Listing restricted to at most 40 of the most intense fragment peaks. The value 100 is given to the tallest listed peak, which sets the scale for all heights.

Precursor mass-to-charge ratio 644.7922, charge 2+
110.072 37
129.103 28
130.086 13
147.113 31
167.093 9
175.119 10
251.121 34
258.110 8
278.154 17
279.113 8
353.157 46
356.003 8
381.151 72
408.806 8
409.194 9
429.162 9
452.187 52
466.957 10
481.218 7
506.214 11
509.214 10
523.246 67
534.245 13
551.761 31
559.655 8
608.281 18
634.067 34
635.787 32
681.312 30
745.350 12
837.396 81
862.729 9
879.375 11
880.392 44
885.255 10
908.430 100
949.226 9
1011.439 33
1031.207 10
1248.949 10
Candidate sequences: {"DAGHAGVSANMMK": "99%"}
Modifications: none
Formula: C51H85N17O18S2
Cleavages seen: 9 of 12
Peak assignments: 110.072 = H immonium; 129.103 = y1-H2O; 130.086 = y1-NH3; 147.113 = y1; 278.154 = y2; 353.157 = a4; 381.151 = b4; 409.194 = y3; 452.187 = b5; 481.218 = a6; 506.214 = b11²⁺; 509.214 = b6; 523.246 = y4; 551.761 = y11²⁺; 608.281 = b7; 635.787 = p-H2O²⁺; 681.312 = y6; 837.396 = y8; 880.392 = b10; 908.430 = y9; 1011.439 = b11

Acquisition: The sample is from Homo sapiens. Fragmentation technique: HCD.